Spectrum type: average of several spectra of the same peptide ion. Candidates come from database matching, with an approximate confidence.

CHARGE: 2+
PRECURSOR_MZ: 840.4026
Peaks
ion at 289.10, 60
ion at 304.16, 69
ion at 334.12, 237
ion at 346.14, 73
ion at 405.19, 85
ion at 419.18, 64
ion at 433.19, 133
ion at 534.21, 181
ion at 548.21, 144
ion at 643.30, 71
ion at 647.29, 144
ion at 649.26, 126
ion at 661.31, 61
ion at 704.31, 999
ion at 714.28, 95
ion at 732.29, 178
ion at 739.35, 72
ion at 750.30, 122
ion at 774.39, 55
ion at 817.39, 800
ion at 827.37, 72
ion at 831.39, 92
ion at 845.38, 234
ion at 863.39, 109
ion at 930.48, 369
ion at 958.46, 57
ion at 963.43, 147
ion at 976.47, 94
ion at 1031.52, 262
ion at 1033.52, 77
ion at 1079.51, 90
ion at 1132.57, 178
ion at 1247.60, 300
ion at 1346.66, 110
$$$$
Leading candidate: AMMVDTTILGLDDER (confidence 0.99)
Elemental formula: C69H118N18O26S2; Share of listed intensity explained: 88%; Bonds covered: 12 of 14; Order not fixed by the main ion series: A1-M2, E14-R15
Fragment annotation:
y6: 704.31
y7: 817.39
y8: 930.48
y11: 1247.60
y9: 1031.52
b3: 334.12
b8-H2O: 845.38
y4: 534.21
b7-H2O: 732.29
y10: 1132.57
y5: 647.29
b5: 548.21
b4: 433.19
b6: 649.26
b7: 750.30
y12: 1346.66
b8: 863.39
b9: 976.47
parent-H2O++: 831.39
a4: 405.19
int. MVD: 346.14
y13++: 739.35
y2: 304.16
y3: 419.18
b9-H2O: 958.46

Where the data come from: The sample comes from Zea mays. The spectra were recorded with CID fragmentation.